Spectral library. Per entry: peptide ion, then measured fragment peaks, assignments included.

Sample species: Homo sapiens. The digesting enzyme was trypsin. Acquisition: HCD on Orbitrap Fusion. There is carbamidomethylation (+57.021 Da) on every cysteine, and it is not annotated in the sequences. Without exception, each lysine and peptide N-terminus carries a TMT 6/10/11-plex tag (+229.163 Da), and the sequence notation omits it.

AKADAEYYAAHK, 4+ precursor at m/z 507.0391
136.075/100 "immonium Y"
139.317/2
156.077/6
181.198/2
209.104/4 "internal AH"
226.249/4
226.279/13
230.170/25 "whole tag"
257.170/43 "y2++"
292.689/9 "y3++"
329.736/3 "b2++"
330.273/3
346.910/3
376.274/54 "y1+"
386.263/3
422.267/3
422.767/31 "b4++"
458.286/14 "b5++"
495.324/3 "y2-H2O+"
508.811/22
513.334/35 "y2+"
522.309/11
522.807/98 "b6++"
584.369/17 "y3+"
590.343/18
603.838/5
604.338/60 "b7++"
624.348/3
655.411/15 "y4+"
671.872/12
685.362/3
685.868/23 "b8++"
687.390/4
721.393/11 "b9++"
859.464/3
1044.603/7 "b6+"
1052.553/2
1207.675/4 "b7+"
Estimated confidence: almost certain, 99%